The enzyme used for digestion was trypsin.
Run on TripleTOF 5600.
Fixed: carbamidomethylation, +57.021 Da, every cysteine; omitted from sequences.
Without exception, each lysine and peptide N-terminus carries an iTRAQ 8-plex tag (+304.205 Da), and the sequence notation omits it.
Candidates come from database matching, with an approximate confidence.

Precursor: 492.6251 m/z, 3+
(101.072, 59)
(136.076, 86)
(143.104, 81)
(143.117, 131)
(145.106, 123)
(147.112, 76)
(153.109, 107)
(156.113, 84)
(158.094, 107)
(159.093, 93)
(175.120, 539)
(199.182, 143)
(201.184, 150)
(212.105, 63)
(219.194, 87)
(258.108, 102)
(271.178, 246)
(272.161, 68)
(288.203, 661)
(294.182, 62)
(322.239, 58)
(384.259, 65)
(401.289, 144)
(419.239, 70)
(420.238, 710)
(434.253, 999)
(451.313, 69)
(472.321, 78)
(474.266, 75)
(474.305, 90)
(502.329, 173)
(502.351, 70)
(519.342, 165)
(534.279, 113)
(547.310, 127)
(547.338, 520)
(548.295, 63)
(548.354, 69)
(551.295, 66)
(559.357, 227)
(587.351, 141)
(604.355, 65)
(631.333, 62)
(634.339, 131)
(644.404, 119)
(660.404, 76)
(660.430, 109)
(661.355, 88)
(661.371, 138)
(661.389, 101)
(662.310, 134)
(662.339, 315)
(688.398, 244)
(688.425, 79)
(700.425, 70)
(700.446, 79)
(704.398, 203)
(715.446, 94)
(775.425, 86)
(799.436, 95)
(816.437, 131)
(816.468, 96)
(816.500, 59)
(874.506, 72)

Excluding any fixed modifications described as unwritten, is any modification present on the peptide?
None to report.

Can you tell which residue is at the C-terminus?
Arginine [R].

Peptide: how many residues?
Number of residues: 10.

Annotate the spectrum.
101.072: immonium Q, 158.094: y1-NH3, 175.120: y1, 258.108: int QE, 271.178: y2-NH3, 272.161: int SAL, 288.203: y2, 384.259: y3-NH3, 401.289: y3, 434.253: b1, 472.321: y4, 519.342: a2, 547.338: b2, 559.357: y5, 660.430: b3, 688.398: y6, 799.436: y7-NH3, 816.468: y7

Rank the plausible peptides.
ELLQESALIR
Conf.: secure
Other possibilities: none found

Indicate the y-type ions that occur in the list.
y1, y2, y3, y4, y5, y6 and y7.

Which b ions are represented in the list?
b1, b2 and b3.

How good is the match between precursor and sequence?
The calculated value is m/z 492.6293, and the resulting error is -8.6 ppm.